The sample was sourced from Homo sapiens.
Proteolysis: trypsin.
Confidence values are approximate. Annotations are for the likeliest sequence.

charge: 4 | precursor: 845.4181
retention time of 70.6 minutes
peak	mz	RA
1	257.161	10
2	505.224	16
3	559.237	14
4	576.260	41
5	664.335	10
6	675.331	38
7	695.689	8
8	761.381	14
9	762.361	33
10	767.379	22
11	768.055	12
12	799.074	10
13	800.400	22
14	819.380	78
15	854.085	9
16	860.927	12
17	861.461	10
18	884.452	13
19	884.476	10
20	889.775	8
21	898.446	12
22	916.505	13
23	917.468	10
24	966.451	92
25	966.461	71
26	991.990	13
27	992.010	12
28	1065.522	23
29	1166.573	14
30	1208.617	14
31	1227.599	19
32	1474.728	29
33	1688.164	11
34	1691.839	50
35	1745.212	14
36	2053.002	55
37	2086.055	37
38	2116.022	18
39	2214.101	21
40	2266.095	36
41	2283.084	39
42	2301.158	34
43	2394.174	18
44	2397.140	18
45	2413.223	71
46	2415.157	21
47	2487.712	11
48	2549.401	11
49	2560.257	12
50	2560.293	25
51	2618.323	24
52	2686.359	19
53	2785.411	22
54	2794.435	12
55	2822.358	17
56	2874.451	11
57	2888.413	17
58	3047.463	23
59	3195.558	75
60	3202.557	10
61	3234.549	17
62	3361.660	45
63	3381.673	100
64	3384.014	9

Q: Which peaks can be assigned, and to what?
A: 505.224 -> y4 | 576.260 -> y5 | 675.331 -> y6 | 762.361 -> y7 | 819.380 -> y8 | 966.451 -> y9 | 1166.573 -> y11 | 898.446 -> y16^2+ | 2053.002 -> y18 | 3047.463 -> y28 | 1065.522 -> y29^3+ | 884.452 -> b9 | 1227.599 -> b12 | 860.927 -> b16^2+ | 917.468 -> b17^2+ | 767.379 -> b21^3+ | 2413.223 -> b22 | 2560.293 -> b23 | 2874.451 -> b27 | 257.161 -> y2-H2O | 559.237 -> y5-NH3 | 2686.359 -> b25-H2O | 2785.411 -> b26-H2O

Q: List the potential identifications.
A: AIFTGHSAVVEDVAWHLLHESLFGSVADDQK, near certain, 99%

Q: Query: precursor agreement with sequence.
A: Theoretical m/z = 845.4243, thus error = -7.3 ppm.

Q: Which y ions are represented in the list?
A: y4, y5, y6, y7, y8, y9, y11, y16, y18, y28 and y29.